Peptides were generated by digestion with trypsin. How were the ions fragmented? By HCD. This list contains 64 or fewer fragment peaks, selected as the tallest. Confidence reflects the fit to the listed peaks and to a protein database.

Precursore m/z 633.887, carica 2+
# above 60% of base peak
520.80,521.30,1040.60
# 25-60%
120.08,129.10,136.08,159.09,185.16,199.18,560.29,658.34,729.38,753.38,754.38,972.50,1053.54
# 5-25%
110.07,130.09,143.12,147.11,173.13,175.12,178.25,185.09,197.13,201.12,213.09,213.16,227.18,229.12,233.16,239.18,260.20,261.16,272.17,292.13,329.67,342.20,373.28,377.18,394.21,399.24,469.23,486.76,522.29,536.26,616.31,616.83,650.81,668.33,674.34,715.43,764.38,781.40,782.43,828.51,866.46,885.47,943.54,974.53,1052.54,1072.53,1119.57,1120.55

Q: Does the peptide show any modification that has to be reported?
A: No modification to report.

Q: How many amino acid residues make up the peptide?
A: The peptide has 11 residues.

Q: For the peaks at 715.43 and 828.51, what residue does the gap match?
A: The interval measures 113.08 and matches leucine or isoleucine (L/I), residue mass 113.08.

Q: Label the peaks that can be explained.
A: y(1)+ +K = 147.11, y(2)+ +I = 260.20, y(3)+ +I = 373.28, y(6)+ +NLD = 715.43, y(7)+ +L = 828.51, y(8)+ +D = 943.54, y(9)+ +P = 1040.60, y(9)++ = 520.80, b(2)+ +IL = 227.18, y(1)-H2O+ = 129.10, y(1)-NH3+ = 130.09, a(2)+ = 199.18, LDI internal = 342.20, PDLNLD internal = 668.33

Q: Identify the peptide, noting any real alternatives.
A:
1. ILPDLNLDIIK [99%]
Probable second peptide in the scan: LVWIGSSDFLK [z=2] - b(2)+ = 213.16, y(4)+ = 522.29, y(7)+ = 753.38, y(8)+ = 866.46, y(9)+ = 1052.54